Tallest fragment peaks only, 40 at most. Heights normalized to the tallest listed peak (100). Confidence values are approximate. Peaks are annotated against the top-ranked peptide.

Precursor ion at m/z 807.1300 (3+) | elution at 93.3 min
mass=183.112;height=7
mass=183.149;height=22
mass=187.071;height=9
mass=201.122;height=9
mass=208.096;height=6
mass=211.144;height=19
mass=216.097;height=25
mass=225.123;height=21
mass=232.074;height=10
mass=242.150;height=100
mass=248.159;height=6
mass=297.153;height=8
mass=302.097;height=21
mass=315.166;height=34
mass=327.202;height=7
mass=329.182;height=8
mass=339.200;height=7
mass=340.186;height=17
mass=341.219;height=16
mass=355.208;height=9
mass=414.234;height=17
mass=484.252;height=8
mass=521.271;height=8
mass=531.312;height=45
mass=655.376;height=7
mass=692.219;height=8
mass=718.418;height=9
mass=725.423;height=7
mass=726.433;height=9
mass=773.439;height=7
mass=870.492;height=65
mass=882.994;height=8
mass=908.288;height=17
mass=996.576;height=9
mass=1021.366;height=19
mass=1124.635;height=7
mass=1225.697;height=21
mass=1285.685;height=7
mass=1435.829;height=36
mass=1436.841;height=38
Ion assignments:
242.150 → b2
1436.841 → y13 isotope
1435.829 → y13
315.166 → internal VTN
225.123 → b2-NH3
1225.697 → y11
414.234 → internal VTNV
341.219 → b3
718.418 → y13++
355.208 → y3
996.576 → y9
201.122 → y2-NH3
329.182 → internal QVT
297.153 → internal VTN-H2O
484.252 → y4
725.423 → y6
327.202 → internal NVL
773.439 → y14-H2O++
1124.635 → y10
655.376 → b6
339.200 → internal QPL
Rank 1: LQVTNVLSQPLTQATVKLEHAK at M+1 (prob. 90%)
Molecular formula: C107H184N30O33; Calculated mass: 2417.3642 Da; Matched intensity: 54%; Bonds covered: 10 of 21; From protein: Dolichyl-diphosphooligosaccharide--protein glycosyltransferase subunit 2 (RPN2, P04844); Location: 290-311; Organism: Homo sapiens; Order not fixed by the main ion series: L1-Q2, T4-V6, L7-Q9, P10-L11, A14-V16, K17-L18, H20-K22

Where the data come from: Species of origin: Homo sapiens. Proteolysis was carried out with trypsin. Tandem mass spectra were obtained by HCD.